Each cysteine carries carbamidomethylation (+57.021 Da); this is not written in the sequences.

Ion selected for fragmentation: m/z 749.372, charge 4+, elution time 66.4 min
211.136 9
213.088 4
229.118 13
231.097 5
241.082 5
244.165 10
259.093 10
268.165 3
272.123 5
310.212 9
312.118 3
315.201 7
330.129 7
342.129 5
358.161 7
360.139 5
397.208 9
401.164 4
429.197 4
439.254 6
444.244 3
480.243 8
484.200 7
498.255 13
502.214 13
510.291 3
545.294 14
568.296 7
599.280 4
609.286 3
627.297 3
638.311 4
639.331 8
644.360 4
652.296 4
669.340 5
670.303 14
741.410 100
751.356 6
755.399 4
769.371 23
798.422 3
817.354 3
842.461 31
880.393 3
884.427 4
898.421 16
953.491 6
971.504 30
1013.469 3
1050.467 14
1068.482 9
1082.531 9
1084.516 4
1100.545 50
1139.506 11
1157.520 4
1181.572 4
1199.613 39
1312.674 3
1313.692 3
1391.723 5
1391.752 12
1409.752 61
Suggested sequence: AAEETPAVETSAVEEAPIVEETPVTEAPK (near certain, 99%)
PTMs: none | Calculated mass: 2993.4605 Da | Matched intensity: 85% | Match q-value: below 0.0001 | Protein match: Uncharacterized protein (SMACR_03978, A0A8S9A0S3) | Protein's organism: Sordaria macrospora | Precursor neutral mass: 2993.459 Da | Order not fixed by the main ion series: A1-E3, P6-A7, T10-A12, V13-A16, P17-I18, P28-K29
Annotation: 213.088 is internal ET-H2O, 229.118 is internal VE, 231.097 is internal ET, 241.082 is internal EE-H2O, 244.165 is y2, 259.093 is internal EE, 268.165 is internal PAV, 272.123 is b3, 310.212 is internal PIV, 312.118 is internal AEE-H2O, 315.201 is y3, 330.129 is internal AEE, 342.129 is internal EET-H2O, 358.161 is internal VEE, 360.139 is internal EET, 397.208 is internal PAVE, 401.164 is b4, 429.197 is internal AVEE, 439.254 is internal PIVE, 444.244 is y4, 484.200 is b5-H2O, 498.255 is internal PAVET, 502.214 is b5, 545.294 is y5, 568.296 is internal PIVEE, 644.360 is y6, 652.296 is b7-H2O, 669.340 is internal PIVEET, 670.303 is b7, 741.410 is y7, 751.356 is b8-H2O, 769.371 is b8, 842.461 is y8, 898.421 is b9, 953.491 is y9-H2O, 971.504 is y9, 1068.482 is b11-H2O, 1082.531 is y10-H2O, 1100.545 is y10, 1157.520 is b12, 1199.613 is y11, 1391.752 is y13-H2O, 1409.752 is y13

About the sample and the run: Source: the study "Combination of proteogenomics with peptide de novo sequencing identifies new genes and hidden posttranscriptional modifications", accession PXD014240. The sample was taken from Sordaria macrospora. The peptides come from proteins digested with trypsin.